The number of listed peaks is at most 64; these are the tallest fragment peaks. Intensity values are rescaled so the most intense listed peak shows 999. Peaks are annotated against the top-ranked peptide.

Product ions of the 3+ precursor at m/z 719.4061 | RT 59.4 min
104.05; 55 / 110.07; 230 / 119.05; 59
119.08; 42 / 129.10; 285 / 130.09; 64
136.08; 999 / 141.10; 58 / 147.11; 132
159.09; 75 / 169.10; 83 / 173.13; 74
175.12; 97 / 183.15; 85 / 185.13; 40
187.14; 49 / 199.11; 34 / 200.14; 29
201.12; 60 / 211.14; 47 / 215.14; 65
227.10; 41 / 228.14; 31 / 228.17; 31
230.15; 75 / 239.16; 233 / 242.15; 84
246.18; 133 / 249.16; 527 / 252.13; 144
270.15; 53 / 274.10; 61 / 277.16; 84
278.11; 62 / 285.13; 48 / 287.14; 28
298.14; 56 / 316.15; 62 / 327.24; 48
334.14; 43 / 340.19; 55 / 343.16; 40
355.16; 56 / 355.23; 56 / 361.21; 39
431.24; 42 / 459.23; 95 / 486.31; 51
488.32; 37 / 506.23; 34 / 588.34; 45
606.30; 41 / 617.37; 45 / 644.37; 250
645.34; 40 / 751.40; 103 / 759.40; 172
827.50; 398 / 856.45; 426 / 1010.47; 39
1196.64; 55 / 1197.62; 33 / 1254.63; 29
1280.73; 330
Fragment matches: y1 +R (175.12), y4 +LTV (488.32), y5 +E (617.37), y7 +PL (827.50), y11 (1280.73), b2 +LS (201.12), b3 +D (316.15), b3-H2O (298.14), a2 (173.13)
First choice: LSDAFITKPEQVPLELTVR
P(correct): 90%
Modifications: none; Elemental formula: C98H162N24O30; Mass error: +3.5 ppm; Bonds covered: 7 of 18; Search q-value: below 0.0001; Protein: Transposase (putative) YhgA-like domain-containing protein (HMPREF9195_01921, A0AA87TEH1); Residues: 136-154; Observed mass: 2155.196 Da; Residues whose order the peaks leave open: L1-S2, A4-K8, P9-V12, P13-L14, L16-V18
Probably co-isolated: YIEPLHFSTDTVYNIDVK, charge 3, m/z 718.70; its peaks: y1 (147.11), y2 (246.18), b2 (277.16), y3 (361.21), y5 (588.34), y6 (751.40), y11 (1254.63)

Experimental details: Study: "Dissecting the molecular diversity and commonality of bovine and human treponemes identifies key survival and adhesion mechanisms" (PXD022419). The sample: material: cell pellet. The protease used was trypsin. Analysis was carried out on Q Exactive.